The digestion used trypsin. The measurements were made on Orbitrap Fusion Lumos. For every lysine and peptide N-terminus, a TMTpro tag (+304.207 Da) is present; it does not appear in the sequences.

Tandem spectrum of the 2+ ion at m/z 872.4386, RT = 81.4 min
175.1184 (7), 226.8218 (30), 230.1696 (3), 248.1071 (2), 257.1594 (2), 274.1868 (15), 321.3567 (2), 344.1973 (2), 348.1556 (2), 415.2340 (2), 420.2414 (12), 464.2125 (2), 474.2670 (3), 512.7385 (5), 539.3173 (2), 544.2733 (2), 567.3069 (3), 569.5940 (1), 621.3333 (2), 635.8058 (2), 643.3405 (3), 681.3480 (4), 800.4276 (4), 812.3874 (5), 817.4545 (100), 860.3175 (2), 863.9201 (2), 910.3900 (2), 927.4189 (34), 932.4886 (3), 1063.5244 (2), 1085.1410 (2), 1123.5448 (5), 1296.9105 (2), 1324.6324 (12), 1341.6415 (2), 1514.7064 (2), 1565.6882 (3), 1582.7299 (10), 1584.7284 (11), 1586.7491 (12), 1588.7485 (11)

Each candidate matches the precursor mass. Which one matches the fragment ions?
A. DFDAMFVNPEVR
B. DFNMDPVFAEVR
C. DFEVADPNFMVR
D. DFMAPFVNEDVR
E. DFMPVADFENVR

(B)
Matched ions (b and y): 6 for A, 15 for B, 5 for C, 5 for D and 5 for E.

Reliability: almost certain
Interpreted peaks:
ion	m/z
y1	175.1184
y2-NH3	257.1594
y2	274.1868
int PVF	344.1973
int FAE	348.1556
int PVFA	415.2340
b1	420.2414
y4	474.2670
a2	539.3173
int PVFAE	544.2733
b2	567.3069
y5	621.3333
int PVFAEV	643.3405
b3	681.3480
y7-NH3	800.4276
b4	812.3874
y7	817.4545
p-NH3^2+	863.9201
b5-NH3	910.3900
b5	927.4189
y8	932.4886
y9	1063.5244
b7	1123.5448
y11	1324.6324
b9	1341.6415